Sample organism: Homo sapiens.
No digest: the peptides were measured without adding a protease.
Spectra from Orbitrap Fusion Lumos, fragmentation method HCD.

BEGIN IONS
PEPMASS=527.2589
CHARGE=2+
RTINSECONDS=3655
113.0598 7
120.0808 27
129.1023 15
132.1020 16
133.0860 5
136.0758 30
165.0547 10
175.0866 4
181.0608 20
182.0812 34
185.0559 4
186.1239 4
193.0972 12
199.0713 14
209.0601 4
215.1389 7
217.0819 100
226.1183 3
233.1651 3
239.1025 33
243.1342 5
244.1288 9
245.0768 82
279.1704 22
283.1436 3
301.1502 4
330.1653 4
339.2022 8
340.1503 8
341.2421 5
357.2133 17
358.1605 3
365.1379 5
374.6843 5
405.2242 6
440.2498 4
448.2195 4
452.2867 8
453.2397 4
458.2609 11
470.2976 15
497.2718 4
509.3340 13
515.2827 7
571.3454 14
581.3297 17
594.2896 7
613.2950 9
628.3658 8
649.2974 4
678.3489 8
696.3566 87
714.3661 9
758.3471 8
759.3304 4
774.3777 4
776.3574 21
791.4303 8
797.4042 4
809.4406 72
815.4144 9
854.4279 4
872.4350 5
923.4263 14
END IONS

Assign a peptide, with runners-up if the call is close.
1. DEIDKLTGY	almost certain

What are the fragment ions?
182.0812 = y1 +Y, 239.1025 = y2 +G, 340.1503 = y3 +T, 581.3297 = y5 +KL, 696.3566 = y6 +D, 809.4406 = y7 +I, 405.2242 = y7++, 245.0768 = b2 +DE, 358.1605 = b3 +I, 714.3661 = b6 +DKL, 815.4144 = b7 +T, 872.4350 = b8 +G, 678.3489 = y6-H2O, 791.4303 = y7-H2O, 797.4042 = b7-H2O, 854.4279 = b8-H2O, 217.0819 = a2, 330.1653 = a3, 215.1389 = int. LT, 243.1342 = int. EI, 244.1288 = int. DK, 357.2133 = int. IDK, 458.2609 = int. DKLT, 470.2976 = int. IDKL, 136.0758 = imm(Y)

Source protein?
Dual 3',5'-cyclic-AMP and -GMP phosphodiesterase 11A (PDE11A, Q9HCR9), residues 310 to 318.

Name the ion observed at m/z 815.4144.
The peak at m/z 815.4144 comes from b7, that is, the first 7 residues (DEIDKLT), charge 1+.

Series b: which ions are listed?
b2, b3, b6, b7 and b8.